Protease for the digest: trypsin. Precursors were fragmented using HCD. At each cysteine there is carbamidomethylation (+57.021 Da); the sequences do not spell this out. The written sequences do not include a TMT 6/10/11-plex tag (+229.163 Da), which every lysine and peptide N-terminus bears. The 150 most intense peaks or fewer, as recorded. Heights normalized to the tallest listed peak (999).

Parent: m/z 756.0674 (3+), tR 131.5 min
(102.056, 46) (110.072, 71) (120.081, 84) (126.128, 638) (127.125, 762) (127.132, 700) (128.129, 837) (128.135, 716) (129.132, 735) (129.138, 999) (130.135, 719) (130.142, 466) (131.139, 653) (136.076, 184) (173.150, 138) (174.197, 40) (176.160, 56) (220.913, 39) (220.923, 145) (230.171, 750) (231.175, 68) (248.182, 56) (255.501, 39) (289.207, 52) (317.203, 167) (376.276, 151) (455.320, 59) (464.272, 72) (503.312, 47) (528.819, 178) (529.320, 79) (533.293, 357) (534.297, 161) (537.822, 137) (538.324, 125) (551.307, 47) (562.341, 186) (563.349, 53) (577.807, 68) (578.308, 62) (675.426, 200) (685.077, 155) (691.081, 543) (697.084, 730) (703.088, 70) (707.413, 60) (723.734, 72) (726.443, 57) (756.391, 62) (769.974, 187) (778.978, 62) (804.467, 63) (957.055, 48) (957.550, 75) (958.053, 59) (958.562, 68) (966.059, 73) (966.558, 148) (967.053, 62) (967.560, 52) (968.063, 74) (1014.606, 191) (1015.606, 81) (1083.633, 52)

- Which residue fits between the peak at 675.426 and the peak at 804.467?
  The two peaks differ by 129.041; this matches glutamate (E), residue mass 129.043.

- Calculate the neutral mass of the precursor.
  2265.180 Da, from (m/z − 1.00728) × 3.

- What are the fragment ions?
  376.276	y1 +K
562.341	y3 +GE
675.426	y4 +L
804.467	y5 +E
1014.606	y7 +PL
317.203	b1 +S
464.272	b2 +F
1083.633	y8-H3PO4
533.293	b3-H3PO4
577.807	b6-H3PO4^2+
289.207	a1
102.056	E immonium
120.081	F immonium
230.171	intact tag
126.128	reporter
127.125	reporter
127.132	reporter
128.129	reporter
128.135	reporter
129.132	reporter
129.138	reporter
130.135	reporter
130.142	reporter
131.139	reporter
231.175	intact tag M+1
534.297	b3-H3PO4 M+1
563.349	y3 M+1
578.308	b6-H3PO4^2+ M+1
1015.606	y7 M+1

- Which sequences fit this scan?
  SFS(+79.97)PKS(+79.97)PLELGEK
How sure: 0.99

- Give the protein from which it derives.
  NGFI-A-binding protein 2 (Nab2, Q61127), residues 157 to 169.

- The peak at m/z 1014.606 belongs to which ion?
  That peak, m/z 1014.606, is y7: the last 7 residues (PLELGEK), charge 1+.